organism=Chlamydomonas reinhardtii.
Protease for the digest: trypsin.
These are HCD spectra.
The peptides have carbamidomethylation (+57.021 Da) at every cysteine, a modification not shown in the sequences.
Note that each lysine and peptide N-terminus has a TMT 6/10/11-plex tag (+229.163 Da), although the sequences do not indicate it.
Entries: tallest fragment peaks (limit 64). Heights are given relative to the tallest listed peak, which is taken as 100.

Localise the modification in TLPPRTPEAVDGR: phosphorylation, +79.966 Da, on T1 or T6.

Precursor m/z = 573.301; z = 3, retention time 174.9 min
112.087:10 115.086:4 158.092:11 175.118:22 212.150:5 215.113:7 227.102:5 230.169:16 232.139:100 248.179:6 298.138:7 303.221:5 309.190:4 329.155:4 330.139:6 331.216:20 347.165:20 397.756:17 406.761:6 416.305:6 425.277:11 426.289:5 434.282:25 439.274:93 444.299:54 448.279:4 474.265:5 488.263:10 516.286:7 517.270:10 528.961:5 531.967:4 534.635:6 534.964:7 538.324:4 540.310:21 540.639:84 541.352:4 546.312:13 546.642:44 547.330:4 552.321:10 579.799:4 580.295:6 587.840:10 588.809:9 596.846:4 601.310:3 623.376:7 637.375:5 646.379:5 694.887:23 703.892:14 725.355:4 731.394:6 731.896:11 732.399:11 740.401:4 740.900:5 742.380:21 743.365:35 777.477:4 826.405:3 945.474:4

b1 at 331.216, b5 2+ at 397.756 and b2 at 444.299: consistent with T6, not with T1. Modification site T6, peptide TLPPRT(ph)PEAVDGR.

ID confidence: 0.99
Ion assignments:
m/z 175.118: y1
m/z 232.139: y2
m/z 347.165: y3
m/z 517.270: y5
m/z 743.365: y7
m/z 331.216: b1
m/z 444.299: b2
m/z 541.352: b3
m/z 397.756: b5 2+
m/z 488.263: b6 2+
m/z 601.310: b8 2+
m/z 158.092: y1-NH3
m/z 215.113: y2-NH3
m/z 329.155: y3-H2O
m/z 330.139: y3-NH3
m/z 725.355: y7-H2O
m/z 826.405: y8-H3PO4
m/z 588.809: y11-H3PO4 2+
m/z 426.289: b2-H2O
m/z 777.477: b5-NH3
m/z 439.274: b6-H3PO4 2+
m/z 552.321: b8-H3PO4 2+
m/z 587.840: b9-H3PO4 2+
m/z 637.375: b10-H3PO4 2+
m/z 694.887: b11-H3PO4 2+
m/z 303.221: a1
m/z 416.305: a2
m/z 540.639: parent-H3PO4 3+
m/z 227.102: internal-PE
m/z 298.138: internal-PEA
m/z 112.087: immonium R-NH3
m/z 230.169: cleaved tag